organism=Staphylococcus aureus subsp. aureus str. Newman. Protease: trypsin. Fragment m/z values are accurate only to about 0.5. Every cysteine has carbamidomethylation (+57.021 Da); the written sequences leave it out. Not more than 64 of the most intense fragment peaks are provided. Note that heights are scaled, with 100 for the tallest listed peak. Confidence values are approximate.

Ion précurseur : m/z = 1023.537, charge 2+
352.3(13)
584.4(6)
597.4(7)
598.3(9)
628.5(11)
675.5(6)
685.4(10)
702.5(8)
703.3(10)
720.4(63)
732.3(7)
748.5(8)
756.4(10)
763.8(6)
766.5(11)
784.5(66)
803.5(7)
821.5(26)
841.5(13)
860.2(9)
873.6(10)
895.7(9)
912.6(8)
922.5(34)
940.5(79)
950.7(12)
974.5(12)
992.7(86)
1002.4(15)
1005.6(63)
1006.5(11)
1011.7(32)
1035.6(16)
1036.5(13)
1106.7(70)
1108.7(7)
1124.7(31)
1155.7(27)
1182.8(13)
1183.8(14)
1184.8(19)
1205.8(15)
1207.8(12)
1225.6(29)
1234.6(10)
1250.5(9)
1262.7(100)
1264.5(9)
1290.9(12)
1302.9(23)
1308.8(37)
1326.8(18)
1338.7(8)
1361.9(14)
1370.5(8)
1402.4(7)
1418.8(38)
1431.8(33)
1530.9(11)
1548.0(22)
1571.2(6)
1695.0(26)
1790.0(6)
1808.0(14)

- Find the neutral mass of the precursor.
  That works out to 2045.059 Da: (m/z − 1.00728) × 2.

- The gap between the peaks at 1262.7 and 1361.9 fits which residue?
  The gap comes to 99.2. The residue that fits is valine (V), residue mass 99.1.

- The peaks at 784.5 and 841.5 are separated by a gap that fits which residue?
  The two peaks differ by 57.0; this matches glycine (G), residue mass 57.0.

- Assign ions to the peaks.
    720.4 y6
  821.5 y7
  922.5 y8
  1035.6 y9
  1106.7 y10
  1205.8 y11
  1262.7 y12
  1361.9 y13
  1418.8 y14
  1548.0 y15
  1695.0 y16
  1808.0 y17
  352.3 b3
  628.5 b5
  685.4 b6
  784.5 b7
  841.5 b8
  940.5 b9
  1011.7 b10
  1124.7 b11
  1225.6 b12
  1326.8 b13
  950.7 b18^2
  702.5 y6-H2O
  803.5 y7-H2O
  1530.9 y15-NH3
  1790.0 y17-H2O
  895.7 y17-H2O^2
  766.5 b7-H2O
  1207.8 b12-H2O
  1308.8 b13-H2O
  756.4 a7
  912.6 a9
  1036.5 y9 13C

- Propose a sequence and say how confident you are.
  THLFEGVGVALTTPFTNNK - firm

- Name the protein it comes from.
  4-hydroxy-tetrahydrodipicolinate synthase (dapA, A6QGU6), residues 2 to 20.

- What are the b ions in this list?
  b3, b5, b6, b7, b8, b9, b10, b11, b12, b13 and b18.

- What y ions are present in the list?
  y6, y7, y8, y9, y10, y11, y12, y13, y14, y15, y16 and y17.